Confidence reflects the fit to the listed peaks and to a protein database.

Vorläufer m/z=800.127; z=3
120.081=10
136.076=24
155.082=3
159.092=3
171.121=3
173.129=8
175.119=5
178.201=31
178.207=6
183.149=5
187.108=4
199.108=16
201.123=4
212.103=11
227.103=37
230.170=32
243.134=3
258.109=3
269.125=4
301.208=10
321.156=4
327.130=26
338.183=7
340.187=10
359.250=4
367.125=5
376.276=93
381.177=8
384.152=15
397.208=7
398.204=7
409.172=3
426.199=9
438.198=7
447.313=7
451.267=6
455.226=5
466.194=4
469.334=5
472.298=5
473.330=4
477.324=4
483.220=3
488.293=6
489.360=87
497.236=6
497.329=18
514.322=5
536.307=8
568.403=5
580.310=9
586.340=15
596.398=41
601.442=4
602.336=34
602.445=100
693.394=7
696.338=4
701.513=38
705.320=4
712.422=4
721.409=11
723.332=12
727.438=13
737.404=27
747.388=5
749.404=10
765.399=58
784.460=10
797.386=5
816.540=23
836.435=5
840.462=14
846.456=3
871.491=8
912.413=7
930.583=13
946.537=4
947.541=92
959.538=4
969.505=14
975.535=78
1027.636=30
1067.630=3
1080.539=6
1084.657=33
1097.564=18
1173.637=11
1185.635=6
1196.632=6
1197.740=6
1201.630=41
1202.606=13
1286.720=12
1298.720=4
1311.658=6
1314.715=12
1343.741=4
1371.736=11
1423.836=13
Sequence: no peptide assigned
Precursor neutral mass: 2397.359 Da

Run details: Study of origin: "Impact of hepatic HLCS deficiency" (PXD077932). Source species: Mus musculus. Sample details: run type: fraction series; material: liver; genotype: Hlcs floxed; time: 24 h fasted; tmt mix: eGFP-injected control and iCre-injected Hlcs liver knockout; fraction: 1. Peptides were produced with trypsin as the protease. The fragmentation method was HCD, and the measurements were made on Orbitrap Fusion Lumos.